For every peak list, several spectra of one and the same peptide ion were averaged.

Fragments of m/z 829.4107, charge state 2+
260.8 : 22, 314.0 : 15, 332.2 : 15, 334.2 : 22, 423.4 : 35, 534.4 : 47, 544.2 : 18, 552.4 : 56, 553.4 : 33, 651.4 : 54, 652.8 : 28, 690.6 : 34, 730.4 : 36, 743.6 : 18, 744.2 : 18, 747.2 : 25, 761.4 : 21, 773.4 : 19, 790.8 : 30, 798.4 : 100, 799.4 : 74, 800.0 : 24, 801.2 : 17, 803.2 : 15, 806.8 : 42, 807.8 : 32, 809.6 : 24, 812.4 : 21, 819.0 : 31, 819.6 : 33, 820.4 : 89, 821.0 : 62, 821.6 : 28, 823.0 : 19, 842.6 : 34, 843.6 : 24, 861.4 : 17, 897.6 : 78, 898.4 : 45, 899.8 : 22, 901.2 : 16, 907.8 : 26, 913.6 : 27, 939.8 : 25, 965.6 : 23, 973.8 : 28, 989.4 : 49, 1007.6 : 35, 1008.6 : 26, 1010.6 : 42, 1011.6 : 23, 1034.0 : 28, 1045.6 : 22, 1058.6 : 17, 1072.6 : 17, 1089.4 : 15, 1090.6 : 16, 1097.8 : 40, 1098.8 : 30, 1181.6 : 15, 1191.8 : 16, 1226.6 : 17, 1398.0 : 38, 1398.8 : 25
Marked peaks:
y3: 423.4
y4: 552.4
y5: 651.4
y6: 798.4
y7: 897.6
y8: 1010.6
y9: 1097.8
y12: 1398.0
b3: 332.2
b7: 761.4
b9: 1007.6
b5-17: 544.2
b7-18: 743.6
b8-18: 842.6
precursor-18^2: 820.4
b8-18+i: 843.6
y7+i: 898.4
b9+i: 1008.6
y8+i: 1011.6
y9+i: 1098.8
y12+i: 1398.8
Best match: MEATQSLVFVEFEK [very strong]
PTMs: none
Calculated monoisotopic mass: 1656.8069 Da
Bonds covered: 9 of 13

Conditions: Sample: Danio rerio. The data were collected using CID fragmentation. Fragments were measured at unit resolution, so match them within 0.5 m/z.